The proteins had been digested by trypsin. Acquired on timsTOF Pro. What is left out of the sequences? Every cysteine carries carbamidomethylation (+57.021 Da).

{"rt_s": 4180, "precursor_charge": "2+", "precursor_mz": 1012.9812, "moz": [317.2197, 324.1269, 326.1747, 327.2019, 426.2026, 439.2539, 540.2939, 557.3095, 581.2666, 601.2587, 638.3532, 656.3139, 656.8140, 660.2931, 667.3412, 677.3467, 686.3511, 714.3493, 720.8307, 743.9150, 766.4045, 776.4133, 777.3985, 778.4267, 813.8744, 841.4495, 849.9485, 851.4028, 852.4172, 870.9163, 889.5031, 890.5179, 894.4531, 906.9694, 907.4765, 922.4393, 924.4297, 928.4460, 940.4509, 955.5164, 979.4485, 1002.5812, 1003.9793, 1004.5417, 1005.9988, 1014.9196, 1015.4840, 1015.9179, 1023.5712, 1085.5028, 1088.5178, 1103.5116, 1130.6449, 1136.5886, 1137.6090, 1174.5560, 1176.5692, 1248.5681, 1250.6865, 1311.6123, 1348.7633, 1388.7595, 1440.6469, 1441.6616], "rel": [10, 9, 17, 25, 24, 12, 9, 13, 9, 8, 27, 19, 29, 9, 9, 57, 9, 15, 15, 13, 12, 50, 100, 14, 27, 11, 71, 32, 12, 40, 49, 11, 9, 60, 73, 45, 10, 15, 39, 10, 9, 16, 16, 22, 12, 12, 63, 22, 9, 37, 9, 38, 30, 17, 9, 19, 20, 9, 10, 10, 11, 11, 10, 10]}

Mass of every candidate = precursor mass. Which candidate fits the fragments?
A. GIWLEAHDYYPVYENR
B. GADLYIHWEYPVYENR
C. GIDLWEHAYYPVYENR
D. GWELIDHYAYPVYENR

C
Ion matches (b and y): 7 for A, 5 for B, 15 for C and 10 for D.

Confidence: 99%
Identified fragments: 581.27: y4 | 656.31: y10++ | 656.81: y10++ 13C | 686.35: a6 | 714.35: b6 | 720.83: y11++ | 777.40: y6 | 813.87: y12++ | 851.40: b7 | 922.44: b8 | 940.45: y7 | 1003.98: precursor-H2O++ | 1085.50: b9 | 1103.51: y8 | 1174.56: y9 | 1248.57: b10 | 1311.61: y10 | 1440.65: y11 | 1441.66: y11 13C